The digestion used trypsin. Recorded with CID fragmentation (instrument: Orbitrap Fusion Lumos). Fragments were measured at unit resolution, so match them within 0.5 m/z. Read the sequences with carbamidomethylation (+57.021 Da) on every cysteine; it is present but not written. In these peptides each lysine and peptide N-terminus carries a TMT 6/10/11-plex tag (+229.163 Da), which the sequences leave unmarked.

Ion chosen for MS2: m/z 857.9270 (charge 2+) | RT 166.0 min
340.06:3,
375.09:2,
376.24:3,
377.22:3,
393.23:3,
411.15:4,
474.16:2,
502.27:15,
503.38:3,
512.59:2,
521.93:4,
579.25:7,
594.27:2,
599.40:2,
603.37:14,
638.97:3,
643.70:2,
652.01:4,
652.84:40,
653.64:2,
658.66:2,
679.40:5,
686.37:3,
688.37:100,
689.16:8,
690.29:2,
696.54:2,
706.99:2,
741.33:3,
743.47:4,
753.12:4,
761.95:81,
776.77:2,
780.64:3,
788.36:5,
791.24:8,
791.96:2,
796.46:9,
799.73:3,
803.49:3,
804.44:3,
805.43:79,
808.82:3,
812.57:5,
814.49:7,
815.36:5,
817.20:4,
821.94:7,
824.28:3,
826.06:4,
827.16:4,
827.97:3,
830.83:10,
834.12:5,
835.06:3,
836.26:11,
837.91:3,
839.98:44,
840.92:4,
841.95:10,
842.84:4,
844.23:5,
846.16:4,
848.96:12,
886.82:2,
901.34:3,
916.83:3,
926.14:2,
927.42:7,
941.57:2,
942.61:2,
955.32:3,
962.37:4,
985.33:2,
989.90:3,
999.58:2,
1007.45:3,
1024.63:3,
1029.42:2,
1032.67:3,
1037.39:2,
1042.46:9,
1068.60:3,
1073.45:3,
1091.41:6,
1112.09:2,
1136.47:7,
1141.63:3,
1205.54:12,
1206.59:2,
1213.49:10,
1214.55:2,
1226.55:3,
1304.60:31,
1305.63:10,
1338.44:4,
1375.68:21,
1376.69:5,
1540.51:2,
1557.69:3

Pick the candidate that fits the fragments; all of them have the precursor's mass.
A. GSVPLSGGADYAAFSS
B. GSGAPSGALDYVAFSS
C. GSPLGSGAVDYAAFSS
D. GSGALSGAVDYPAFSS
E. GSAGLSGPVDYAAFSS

Which one? B, GSGAPSGALDYVAFSS. Matching the b and y ions to the spectrum gives 7 for A, 16 for B, 5 for C, 7 for D and 7 for E.

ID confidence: 99%
Peak labels: 340.06 (y3), 411.15 (y4), 474.16 (a4), 502.27 (b4), 503.38 (b4 13C), 599.40 (b5), 686.37 (b6), 743.47 (b7), 788.36 (y7), 796.46 (b8-H2O), 814.49 (b8), 848.96 (precursor-H2O++), 901.34 (y8), 927.42 (b9), 1029.42 (y10), 1042.46 (b10), 1205.54 (b11), 1206.59 (b11 13C), 1213.49 (y12), 1214.55 (y12 13C), 1304.60 (b12), 1305.63 (b12 13C), 1375.68 (b13), 1376.69 (b13 13C)